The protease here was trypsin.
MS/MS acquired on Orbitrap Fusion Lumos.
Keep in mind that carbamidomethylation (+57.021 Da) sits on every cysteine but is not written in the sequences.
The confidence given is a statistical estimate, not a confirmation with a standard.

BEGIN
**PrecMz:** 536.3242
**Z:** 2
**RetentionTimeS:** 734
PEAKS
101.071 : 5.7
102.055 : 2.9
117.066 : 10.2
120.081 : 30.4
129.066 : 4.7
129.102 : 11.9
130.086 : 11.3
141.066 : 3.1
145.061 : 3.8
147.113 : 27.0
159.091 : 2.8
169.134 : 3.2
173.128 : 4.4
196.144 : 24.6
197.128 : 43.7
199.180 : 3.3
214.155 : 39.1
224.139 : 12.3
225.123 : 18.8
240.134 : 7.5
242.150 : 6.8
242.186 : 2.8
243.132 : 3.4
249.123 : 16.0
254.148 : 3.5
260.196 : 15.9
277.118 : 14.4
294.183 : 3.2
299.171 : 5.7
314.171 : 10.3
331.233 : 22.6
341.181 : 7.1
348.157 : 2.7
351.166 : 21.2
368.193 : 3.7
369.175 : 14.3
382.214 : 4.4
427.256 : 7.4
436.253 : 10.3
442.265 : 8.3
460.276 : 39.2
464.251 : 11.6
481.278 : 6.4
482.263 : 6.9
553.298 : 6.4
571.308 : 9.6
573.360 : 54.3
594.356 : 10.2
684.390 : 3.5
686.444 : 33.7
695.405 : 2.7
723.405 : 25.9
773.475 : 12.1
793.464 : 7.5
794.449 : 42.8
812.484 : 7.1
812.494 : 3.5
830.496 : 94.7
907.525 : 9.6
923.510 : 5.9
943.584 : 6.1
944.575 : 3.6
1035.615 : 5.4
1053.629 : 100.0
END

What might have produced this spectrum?
QLGSLIEALK
ID confidence: 0.99
Could also be: none close

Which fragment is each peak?
  147.113 y1
  260.196 y2
  331.233 y3
  460.276 y4
  573.360 y5
  686.444 y6
  773.475 y7
  830.496 y8
  943.584 y9
  242.150 b2
  299.171 b3
  129.102 y1-H2O
  130.086 y1-NH3
  242.186 y2-H2O
  442.265 y4-H2O
  812.484 y8-H2O
  224.139 b2-H2O
  225.123 b2-NH3
  368.193 b4-H2O
  369.175 b4-NH3
  481.278 b5-H2O
  482.263 b5-NH3
  594.356 b6-H2O
  723.405 b7-H2O
  907.525 b9-H2O
  101.071 a1
  214.155 a2
  117.066 internal-GS-CO
  145.061 internal-GS
  243.132 internal-IE
  314.171 internal-IEA
  427.256 internal-LIEA
  102.055 imm E

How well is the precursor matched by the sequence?
The deviation from the calculated m/z of 536.3241 is +0.3 ppm.